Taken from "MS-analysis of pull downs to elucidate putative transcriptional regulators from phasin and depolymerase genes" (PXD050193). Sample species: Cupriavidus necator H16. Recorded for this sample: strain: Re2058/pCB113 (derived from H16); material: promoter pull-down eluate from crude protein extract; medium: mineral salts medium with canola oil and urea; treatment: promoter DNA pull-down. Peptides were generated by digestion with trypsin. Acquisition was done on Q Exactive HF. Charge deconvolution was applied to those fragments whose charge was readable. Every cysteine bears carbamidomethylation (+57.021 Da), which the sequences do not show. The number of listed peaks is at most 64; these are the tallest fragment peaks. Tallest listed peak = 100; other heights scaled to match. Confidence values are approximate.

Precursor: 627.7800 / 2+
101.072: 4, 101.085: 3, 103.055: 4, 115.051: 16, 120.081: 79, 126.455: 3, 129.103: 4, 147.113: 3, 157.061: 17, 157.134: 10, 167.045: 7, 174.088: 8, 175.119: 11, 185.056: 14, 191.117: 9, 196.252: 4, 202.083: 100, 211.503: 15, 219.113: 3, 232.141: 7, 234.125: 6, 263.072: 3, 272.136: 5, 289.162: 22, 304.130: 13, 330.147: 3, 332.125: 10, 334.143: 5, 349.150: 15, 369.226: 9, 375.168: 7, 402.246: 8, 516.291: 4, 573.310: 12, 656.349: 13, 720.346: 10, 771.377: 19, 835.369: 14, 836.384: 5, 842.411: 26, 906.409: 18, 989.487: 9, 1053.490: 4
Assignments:
| m/z | ion |
|---|---|
| 115.05 | internal GG |
| 120.08 | immonium F |
| 174.09 | a2 |
| 175.12 | y1 |
| 185.06 | b2-NH3 |
| 191.12 | internal FA-CO |
| 202.08 | b2 |
| 219.11 | internal FA |
| 232.14 | y2 |
| 272.14 | y3-NH3 |
| 289.16 | y3 |
| 332.13 | b3-NH3 |
| 349.15 | b3 |
| 402.25 | y4 |
| 516.29 | y5 |
| 573.31 | y6 |
| 656.35 | y7-CH4SO |
| 720.35 | y7 |
| 771.38 | y8-CH4SO |
| 835.37 | y8 |
| 842.41 | y9-CH4SO |
| 906.41 | y9 |
Leading candidate: SNFADM(+15.99)GNIGGR [99%]
Formula: C50H79N17O19S | Calculated monoisotopic mass: 1253.5459 Da | Mass error: -0.3 ppm | Matched intensity: 75% | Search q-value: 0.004 | From protein: Probable cytosol aminopeptidase (pepA, Q0K7F5) | Location: 446-457 | Organism: Cupriavidus necator